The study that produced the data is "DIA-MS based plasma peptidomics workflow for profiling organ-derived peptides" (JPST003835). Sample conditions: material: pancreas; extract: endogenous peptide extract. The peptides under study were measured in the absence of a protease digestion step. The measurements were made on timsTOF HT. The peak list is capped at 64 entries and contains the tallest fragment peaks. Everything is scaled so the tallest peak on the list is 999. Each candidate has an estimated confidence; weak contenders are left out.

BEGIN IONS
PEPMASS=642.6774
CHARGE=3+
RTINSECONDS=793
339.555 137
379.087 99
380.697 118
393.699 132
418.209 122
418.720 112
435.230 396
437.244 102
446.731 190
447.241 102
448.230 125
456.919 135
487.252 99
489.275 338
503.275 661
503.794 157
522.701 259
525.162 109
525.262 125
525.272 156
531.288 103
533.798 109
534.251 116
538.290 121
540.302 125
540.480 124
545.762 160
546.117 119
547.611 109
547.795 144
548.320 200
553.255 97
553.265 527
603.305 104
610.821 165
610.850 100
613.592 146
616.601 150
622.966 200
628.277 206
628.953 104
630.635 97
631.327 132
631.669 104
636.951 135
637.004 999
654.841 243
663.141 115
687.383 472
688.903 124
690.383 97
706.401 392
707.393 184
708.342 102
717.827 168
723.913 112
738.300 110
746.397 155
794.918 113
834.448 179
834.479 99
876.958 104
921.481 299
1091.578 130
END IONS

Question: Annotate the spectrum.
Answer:
m/z 418.209: y3-NH3
m/z 435.230: y3
m/z 446.731: b9^2+
m/z 503.275: b10^2+
m/z 525.272: a5
m/z 531.288: y4-NH3
m/z 548.320: y4
m/z 553.265: b5
m/z 610.821: b12^2+
m/z 637.004: precursor-NH3^3+
m/z 687.383: y13^2+
m/z 746.397: b15^2+
m/z 794.918: b16^2+
m/z 834.448: y7
m/z 921.481: y8
m/z 1091.578: y10

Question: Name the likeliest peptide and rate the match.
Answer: GRMHAPGKGLSQSALPYR
Chance of being right: 99%

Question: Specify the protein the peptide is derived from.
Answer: Small ribosomal subunit protein uS15 (Rps13, P62301), residues 2 to 19.

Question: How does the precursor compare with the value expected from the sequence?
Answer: Expected m/z 642.6757; deviation +2.6 ppm.

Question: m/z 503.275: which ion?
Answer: Ion b10^2+ is the peak at m/z 503.275: the first 10 residues (GRMHAPGKGL), charge 2+.